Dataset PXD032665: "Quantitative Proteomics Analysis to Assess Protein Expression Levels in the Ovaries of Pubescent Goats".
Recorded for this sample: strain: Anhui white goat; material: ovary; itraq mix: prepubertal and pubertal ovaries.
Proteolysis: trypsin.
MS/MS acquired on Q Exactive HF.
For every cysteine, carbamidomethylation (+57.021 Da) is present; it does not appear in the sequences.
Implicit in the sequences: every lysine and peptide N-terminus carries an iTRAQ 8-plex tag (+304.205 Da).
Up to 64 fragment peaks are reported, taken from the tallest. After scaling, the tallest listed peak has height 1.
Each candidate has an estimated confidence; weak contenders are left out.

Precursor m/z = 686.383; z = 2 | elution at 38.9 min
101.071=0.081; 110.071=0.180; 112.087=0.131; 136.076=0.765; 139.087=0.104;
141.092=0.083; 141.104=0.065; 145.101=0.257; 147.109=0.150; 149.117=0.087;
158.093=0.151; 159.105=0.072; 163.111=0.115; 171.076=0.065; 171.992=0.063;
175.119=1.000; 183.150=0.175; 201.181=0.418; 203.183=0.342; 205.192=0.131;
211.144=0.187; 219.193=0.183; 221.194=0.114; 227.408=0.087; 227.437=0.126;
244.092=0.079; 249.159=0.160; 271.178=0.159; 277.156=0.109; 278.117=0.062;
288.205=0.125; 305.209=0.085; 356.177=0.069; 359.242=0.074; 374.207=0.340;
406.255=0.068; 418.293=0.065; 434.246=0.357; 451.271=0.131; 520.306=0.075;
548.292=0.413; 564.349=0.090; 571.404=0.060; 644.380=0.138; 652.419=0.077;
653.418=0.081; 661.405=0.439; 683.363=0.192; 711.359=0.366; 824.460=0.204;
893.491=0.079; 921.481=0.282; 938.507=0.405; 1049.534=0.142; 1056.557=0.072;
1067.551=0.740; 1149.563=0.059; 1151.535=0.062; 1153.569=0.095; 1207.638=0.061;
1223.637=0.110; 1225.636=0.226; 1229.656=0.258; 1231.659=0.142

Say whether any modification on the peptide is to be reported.
Modifications to report: none.

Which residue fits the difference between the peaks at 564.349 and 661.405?
For a gap of 97.056, the match is proline (P), with residue mass 97.053.

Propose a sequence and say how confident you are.
ENYPLYIR, almost certain, 99%

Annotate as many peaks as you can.
112.087 (R-NH3 immonium), 136.076 (Y immonium), 158.093 (y1-NH3), 175.119 (y1), 183.150 (internal PL-CO), 211.144 (internal PL), 249.159 (internal LY-CO), 271.178 (y2-NH3), 277.156 (internal LY), 288.205 (y2), 305.209 (whole tag), 374.207 (internal YPL), 406.255 (a1), 434.246 (y3-NH3), 451.271 (y3), 520.306 (a2), 548.292 (b2), 564.349 (y4), 644.380 (y5-NH3), 661.405 (y5), 683.363 (a3), 711.359 (b3), 824.460 (y6), 921.481 (b5), 938.507 (y7), 1067.551 (b6-NH3)